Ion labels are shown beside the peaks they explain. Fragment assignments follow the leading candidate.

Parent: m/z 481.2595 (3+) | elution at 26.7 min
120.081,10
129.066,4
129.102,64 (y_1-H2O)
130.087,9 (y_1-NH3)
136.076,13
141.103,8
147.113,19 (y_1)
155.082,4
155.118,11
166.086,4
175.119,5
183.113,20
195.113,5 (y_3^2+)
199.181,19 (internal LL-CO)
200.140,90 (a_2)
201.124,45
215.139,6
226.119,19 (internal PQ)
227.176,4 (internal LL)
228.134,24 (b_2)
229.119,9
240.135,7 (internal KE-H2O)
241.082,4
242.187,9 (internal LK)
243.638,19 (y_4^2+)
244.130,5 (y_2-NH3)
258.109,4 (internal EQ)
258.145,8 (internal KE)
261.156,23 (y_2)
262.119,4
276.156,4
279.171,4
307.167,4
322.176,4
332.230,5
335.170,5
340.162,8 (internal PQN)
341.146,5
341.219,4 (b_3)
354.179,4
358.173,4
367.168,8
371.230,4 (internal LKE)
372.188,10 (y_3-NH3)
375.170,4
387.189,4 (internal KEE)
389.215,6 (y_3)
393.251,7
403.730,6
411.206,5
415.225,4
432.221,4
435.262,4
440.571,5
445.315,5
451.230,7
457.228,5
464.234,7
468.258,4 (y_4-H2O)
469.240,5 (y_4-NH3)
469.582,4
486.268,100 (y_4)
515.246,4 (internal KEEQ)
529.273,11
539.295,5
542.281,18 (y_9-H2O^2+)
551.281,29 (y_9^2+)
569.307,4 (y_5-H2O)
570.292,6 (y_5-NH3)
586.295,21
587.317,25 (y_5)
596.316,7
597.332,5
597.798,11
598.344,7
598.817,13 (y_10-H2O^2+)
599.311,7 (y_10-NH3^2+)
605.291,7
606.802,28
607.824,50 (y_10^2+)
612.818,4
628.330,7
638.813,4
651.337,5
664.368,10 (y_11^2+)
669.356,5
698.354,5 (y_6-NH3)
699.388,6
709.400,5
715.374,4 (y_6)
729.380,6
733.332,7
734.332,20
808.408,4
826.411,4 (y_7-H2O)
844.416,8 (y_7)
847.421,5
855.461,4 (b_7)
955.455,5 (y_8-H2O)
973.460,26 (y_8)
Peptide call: NLLKEEQTPQNK (0.99)
Formula: C61H104N18O22
Calculated mass: 1440.7573 Da
Error: -0.4 ppm
Share of listed intensity explained: 61%
Backbone bonds with an ion: 11 of 11
Observed mass: 1440.757 Da
Order taken from the database: none

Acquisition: The sample under study is from Homo sapiens. Sample details: clinical group: histologically normal; time: fetal; material: liver; extract: basic reversed-phase peptide fractionation; method: basic reversed-phase fractionation, LTQ Orbitrap Elite; fraction: 12. Fragmentation by HCD.